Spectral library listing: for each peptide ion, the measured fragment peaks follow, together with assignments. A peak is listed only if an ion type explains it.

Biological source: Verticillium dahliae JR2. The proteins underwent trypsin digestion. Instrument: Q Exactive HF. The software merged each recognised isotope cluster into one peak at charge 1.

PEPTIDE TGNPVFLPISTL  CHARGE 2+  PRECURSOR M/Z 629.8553
peak 87.056 0.17 immonium N
peak 120.081 0.14 immonium F
peak 131.081 0.08 a2
peak 132.102 0.20 y1
peak 159.076 0.17 b2
peak 233.149 0.65 y2
peak 273.118 0.42 b3
peak 280.164 0.18 internal-PIS-H2O
peak 298.177 0.40 internal-PIS
peak 302.167 0.14 y3-H2O
peak 320.180 0.12 y3
peak 344.197 0.53 internal-PVF
peak 452.215 0.15 b5-NH3
peak 469.242 0.15 b5
peak 530.320 1.00 y5
peak 599.281 0.16 b6-NH3
peak 712.364 0.19 b7-NH3
peak 729.386 0.18 b7
Estimated confidence: 99%

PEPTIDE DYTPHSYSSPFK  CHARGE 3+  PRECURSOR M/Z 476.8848
peak 110.072 0.26 immonium H
peak 120.081 0.37 immonium F
peak 129.103 0.49 y1-H2O
peak 130.087 0.27 y1-NH3
peak 136.076 0.64 immonium Y
peak 147.113 0.45 y1
peak 251.103 1.00 a2
peak 279.098 0.09 b2
peak 294.182 0.05 y2
peak 391.235 0.16 y3
peak 467.726 0.12 y8-H2O²⁺
peak 728.359 0.05 y6
peak 815.393 0.28 y7
peak 1049.507 0.23 y9
Estimated confidence: 99%